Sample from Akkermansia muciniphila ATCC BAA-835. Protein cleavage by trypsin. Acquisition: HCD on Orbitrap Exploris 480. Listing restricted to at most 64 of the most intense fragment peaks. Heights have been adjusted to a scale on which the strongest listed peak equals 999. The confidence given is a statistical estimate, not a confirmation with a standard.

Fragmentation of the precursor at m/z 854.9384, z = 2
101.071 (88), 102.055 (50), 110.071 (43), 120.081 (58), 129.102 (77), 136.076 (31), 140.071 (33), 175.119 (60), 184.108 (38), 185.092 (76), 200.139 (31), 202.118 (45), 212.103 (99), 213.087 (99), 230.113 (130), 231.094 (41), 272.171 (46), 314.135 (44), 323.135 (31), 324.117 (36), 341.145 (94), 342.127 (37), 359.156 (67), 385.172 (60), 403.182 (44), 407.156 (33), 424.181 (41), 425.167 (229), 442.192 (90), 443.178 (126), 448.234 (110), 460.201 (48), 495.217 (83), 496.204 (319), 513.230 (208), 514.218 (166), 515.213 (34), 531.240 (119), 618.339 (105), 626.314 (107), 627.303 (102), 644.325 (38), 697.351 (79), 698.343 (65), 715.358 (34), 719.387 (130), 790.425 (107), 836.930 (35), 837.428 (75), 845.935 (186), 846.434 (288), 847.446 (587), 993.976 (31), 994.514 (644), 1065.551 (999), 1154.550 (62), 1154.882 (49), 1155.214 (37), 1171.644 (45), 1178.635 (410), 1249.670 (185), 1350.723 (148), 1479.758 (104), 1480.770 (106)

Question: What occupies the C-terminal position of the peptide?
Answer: Arginine, i.e. R.

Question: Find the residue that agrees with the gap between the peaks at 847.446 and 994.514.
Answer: Peak-to-peak difference 147.068; matches phenylalanine (F), residue mass 147.068.

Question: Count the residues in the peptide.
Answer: It contains 17 residues.

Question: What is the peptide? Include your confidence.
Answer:
#1 QTETAIAFGATGIGLCR (99%)

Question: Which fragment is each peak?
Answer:
- y1+, 175.119
- y4+, 448.234
- y6+, 618.339
- y7+, 719.387
- y8+, 790.425
- y9+, 847.446
- y10+, 994.514
- y11+, 1065.551
- y12+, 1178.635
- y13+, 1249.670
- y14+, 1350.723
- y15+, 1479.758
- b2+, 230.113
- b3+, 359.156
- b4+, 460.201
- b5+, 531.240
- b6+, 644.325
- b7+, 715.358
- b2-H2O+, 212.103
- b2-NH3+, 213.087
- b3-H2O+, 341.145
- b3-NH3+, 342.127
- b4-H2O+, 442.192
- b4-NH3+, 443.178
- b5-H2O+, 513.230
- b5-NH3+, 514.218
- b6-H2O+, 626.314
- b6-NH3+, 627.303
- b7-H2O+, 697.351
- a1+, 101.071
- a2+, 202.118
- prec-H2O++, 845.935
- int(TETA), 403.182
- imm(E), 102.055
- imm(F), 120.081
- prec-H2O++ M+1, 846.434
- y15+ M+1, 1480.770

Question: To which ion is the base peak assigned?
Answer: m/z: 1065.551 | Ion: y11+ | Description: the last 11 residues (AFGATGIGLCR), charge 1+

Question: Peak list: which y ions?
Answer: y1, y4, y6, y7, y8, y9, y10, y11, y12, y13, y14 and y15.

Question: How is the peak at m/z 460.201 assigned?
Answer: The ion b4+ gives the peak at m/z 460.201; it corresponds to the first 4 residues (QTET), charge 1+.

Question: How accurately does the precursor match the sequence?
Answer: Since the calculated m/z is 854.9380, the error works out to +0.5 ppm.